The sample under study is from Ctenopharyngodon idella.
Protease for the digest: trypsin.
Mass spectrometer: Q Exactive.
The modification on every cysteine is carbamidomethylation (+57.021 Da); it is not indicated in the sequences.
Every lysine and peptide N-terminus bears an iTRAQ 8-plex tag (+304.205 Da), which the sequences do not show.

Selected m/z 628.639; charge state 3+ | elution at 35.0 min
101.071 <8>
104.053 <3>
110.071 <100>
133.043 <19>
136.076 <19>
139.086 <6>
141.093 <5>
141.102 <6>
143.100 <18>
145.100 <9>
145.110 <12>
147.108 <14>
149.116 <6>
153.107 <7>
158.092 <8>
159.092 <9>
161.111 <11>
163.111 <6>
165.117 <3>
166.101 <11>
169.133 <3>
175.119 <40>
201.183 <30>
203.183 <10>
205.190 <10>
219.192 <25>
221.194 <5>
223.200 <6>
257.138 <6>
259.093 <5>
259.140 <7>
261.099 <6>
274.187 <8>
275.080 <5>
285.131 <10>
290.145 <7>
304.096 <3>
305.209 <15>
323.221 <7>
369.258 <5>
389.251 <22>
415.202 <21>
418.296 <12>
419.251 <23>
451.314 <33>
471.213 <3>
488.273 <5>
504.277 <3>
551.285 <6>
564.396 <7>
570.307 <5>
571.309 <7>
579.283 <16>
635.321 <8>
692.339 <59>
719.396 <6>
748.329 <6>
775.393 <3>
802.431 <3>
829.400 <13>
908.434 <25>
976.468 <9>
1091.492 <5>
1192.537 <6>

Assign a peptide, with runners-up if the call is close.
NCLTN(+0.98)FHGMDLTR
How sure: 0.99

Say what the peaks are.
imm(M) 104.05
imm(H) 110.07
imm(C(cam)) 133.04
y1-NH3+ 158.09
y1+ 175.12
y2-NH3+ 259.14
internal GMD 304.10
y3+ 389.25
y7++ 415.20
b1+ 419.25
y4+ 504.28
a2+ 551.29
b2+ 579.28
y5+ 635.32
y6+ 692.34
b10++ 748.33
b4-H2O+ 775.39
y7+ 829.40
b5+ 908.43
y8+ 976.47
y9+ 1091.49
y10+ 1192.54

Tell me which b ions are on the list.
b1, b2, b5 and b10.

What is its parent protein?
40s ribosomal protein S3A (rps3a, A0AA51NNG5), residues 95 to 107.